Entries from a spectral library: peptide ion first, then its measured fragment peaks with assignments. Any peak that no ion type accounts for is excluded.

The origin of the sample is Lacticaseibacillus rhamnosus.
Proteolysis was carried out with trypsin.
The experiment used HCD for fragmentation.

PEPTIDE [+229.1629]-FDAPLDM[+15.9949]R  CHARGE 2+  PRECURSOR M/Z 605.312
175.119|15.5% = y1
230.170|36.0% = whole tag
258.156|79.2% = y2-CH4SO
322.154|16.7% = y2
377.241|4.6% = b1
492.267|24.4% = b2
563.304|18.9% = b3
573.312|100.0% = precursor-CH4SO++
654.355|11.6% = y6-CH4SO
888.466|52.5% = b6
Certainty: strong

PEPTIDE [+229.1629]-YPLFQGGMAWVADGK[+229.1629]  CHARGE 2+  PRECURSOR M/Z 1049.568
211.144|9.0% = int PL
230.170|91.9% = whole tag
365.240|32.8% = a1
376.275|8.4% = y1
393.234|94.0% = b1
433.298|100.0% = y2
548.325|18.8% = y3
575.373|8.6% = a3
603.372|20.4% = b3
619.361|31.1% = y4
718.429|17.1% = y5
750.437|16.8% = b4
853.450|11.1% = y14++
878.504|14.3% = b5
904.509|22.5% = y6
975.539|16.2% = y7
1123.570|8.8% = b8
1163.611|12.7% = y9
1194.610|15.8% = b9
1220.632|25.4% = y10
1348.681|16.8% = y11
1380.694|7.5% = b10
1479.774|8.2% = b11
1495.748|7.7% = y12
1665.827|14.6% = b13
1705.902|29.6% = y14
1722.855|8.5% = b14
Certainty: very strong